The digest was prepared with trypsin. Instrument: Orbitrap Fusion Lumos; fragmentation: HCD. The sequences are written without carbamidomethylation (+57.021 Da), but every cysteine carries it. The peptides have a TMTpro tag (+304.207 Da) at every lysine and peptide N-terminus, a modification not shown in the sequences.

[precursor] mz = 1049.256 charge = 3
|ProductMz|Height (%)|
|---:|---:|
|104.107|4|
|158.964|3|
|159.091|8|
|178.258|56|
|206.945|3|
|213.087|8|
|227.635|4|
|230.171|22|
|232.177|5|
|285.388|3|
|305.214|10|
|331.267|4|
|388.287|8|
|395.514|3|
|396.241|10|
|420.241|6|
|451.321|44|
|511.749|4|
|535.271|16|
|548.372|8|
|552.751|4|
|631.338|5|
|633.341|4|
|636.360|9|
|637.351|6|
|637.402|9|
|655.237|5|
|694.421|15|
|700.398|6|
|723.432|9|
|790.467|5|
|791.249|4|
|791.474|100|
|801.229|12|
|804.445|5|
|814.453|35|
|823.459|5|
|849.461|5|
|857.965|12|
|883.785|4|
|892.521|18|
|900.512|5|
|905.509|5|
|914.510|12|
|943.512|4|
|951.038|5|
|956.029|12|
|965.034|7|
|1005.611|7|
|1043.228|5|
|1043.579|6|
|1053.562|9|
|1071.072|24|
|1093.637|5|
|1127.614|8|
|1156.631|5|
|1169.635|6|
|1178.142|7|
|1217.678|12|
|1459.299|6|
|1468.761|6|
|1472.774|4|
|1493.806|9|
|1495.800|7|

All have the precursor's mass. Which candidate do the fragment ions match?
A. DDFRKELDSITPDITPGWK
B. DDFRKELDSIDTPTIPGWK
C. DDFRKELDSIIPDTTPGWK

A. Count the b and y ions that match: 18 for A, 14 for B and 14 for C.

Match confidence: 99%
Matched peaks:
mz,ion
791.474,y4
451.321,y1
814.453,b8²⁺
1071.072,b13²⁺
892.521,y5
535.271,b2
694.421,y3
914.510,b10²⁺
857.965,b9²⁺
1217.678,y8
956.029,b11-H2O²⁺
396.241,y4²⁺
305.214,whole tag
637.402,y2
213.087,internal-PD
159.091,Imm-W
1127.614,b14²⁺
1178.142,b15²⁺
1005.611,y6
965.034,b11²⁺
1169.635,b15-NH3²⁺
1043.579,precursor-NH3³⁺
420.241,b1
700.398,b6²⁺
849.461,b9-NH3²⁺
905.509,b10-H2O²⁺
790.467,internal-KELD